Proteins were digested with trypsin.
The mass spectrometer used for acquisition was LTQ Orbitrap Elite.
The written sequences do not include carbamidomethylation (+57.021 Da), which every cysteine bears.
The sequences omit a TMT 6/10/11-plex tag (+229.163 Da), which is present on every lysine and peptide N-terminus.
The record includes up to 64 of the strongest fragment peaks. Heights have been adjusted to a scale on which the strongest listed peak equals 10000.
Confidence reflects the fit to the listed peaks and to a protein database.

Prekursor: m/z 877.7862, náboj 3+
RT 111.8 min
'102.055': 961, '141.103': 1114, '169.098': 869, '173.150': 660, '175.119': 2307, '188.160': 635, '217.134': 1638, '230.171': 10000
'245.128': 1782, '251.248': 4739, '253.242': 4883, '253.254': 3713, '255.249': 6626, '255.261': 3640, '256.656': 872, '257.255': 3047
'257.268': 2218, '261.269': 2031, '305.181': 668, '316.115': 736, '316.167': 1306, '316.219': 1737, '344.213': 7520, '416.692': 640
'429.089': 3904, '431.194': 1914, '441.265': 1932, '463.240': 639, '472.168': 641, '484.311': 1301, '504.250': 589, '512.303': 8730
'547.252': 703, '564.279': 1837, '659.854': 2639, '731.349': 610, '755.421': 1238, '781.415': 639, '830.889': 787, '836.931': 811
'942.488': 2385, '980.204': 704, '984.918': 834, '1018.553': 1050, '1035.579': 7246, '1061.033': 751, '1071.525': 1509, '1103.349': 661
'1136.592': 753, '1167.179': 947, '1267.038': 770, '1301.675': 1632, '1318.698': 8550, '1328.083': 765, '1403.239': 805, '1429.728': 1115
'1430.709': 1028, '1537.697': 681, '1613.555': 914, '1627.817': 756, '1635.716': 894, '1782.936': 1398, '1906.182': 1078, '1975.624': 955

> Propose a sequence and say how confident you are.
NPAPFADELEPADNKPYER
Estimated probability: 99%

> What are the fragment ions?
whole tag = 230.171; b3 = 512.303; y9 = 1318.698; b1 = 344.213; y6 = 1035.579; y9++ = 659.854; b7 = 942.488; y1 = 175.119; b2 = 441.265; internal-PFAD = 431.194; y4 = 564.279; internal-PF = 245.128; a1 = 316.219; internal-PF-CO = 217.134; y9-NH3 = 1301.675; b8 = 1071.525; internal-APF = 316.167; a3 = 484.311; internal-PADNK = 755.421; y10-H2O = 1429.728; internal-PA-CO = 141.103; y6-NH3 = 1018.553; y10-NH3 = 1430.709; imm E = 102.055; internal-PA = 169.098; internal-ADE = 316.115; y4-NH3 = 547.252

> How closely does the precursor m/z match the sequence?
Since the calculated m/z is 877.7867, the error works out to -0.6 ppm.